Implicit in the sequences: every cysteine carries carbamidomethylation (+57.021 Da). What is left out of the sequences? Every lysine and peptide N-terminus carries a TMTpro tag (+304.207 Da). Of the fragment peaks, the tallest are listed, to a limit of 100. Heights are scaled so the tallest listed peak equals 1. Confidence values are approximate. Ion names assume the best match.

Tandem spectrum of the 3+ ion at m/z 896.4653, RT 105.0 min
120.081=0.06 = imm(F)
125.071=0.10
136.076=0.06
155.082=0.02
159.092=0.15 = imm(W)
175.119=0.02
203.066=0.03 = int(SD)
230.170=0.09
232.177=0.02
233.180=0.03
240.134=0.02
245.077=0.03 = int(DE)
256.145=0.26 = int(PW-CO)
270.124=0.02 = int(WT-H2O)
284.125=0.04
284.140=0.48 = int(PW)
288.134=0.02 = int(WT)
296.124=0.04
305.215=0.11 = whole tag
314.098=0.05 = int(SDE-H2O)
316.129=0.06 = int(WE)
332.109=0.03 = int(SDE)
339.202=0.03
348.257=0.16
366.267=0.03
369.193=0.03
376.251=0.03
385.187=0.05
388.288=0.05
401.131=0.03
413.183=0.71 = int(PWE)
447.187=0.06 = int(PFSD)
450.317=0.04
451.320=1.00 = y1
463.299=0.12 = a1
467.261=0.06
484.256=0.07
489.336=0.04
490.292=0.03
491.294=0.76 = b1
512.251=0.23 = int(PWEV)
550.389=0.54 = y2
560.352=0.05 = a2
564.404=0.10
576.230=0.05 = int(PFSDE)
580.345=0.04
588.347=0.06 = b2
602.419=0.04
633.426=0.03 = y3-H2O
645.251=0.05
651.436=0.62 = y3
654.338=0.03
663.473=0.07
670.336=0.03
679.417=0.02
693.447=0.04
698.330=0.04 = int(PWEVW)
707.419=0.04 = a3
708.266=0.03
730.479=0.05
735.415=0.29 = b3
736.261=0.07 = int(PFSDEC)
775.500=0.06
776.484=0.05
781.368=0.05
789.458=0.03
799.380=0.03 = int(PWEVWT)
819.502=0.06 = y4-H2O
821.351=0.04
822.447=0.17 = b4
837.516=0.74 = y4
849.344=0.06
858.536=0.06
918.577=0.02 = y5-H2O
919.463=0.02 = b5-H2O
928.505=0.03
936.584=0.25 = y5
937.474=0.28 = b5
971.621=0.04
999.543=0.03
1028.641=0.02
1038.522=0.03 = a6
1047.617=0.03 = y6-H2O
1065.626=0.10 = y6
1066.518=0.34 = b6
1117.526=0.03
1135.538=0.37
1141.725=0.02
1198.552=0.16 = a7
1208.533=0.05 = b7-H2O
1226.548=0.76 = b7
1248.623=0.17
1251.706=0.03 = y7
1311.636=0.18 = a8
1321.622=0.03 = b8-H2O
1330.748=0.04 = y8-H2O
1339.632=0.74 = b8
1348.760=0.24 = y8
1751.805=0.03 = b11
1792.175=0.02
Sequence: WPFSDECIPWEVWTVK
Reliability: 99%
Could also be: none
PTMs: only the fixed ones
Formula: C116[13C]14H185N23[15N]4O32S
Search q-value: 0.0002
Neutral mass: 2686.374 Da

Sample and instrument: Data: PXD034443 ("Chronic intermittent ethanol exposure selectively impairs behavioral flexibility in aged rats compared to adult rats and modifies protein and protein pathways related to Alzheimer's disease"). Source species: Rattus norvegicus. Recorded for this sample: material: hippocampus; time: young adult (8 weeks old at start); tmt mix: ethanol gavage and water gavage rats; fraction: 12. The peptides result from digestion with trypsin. The instrument used was Q Exactive HF.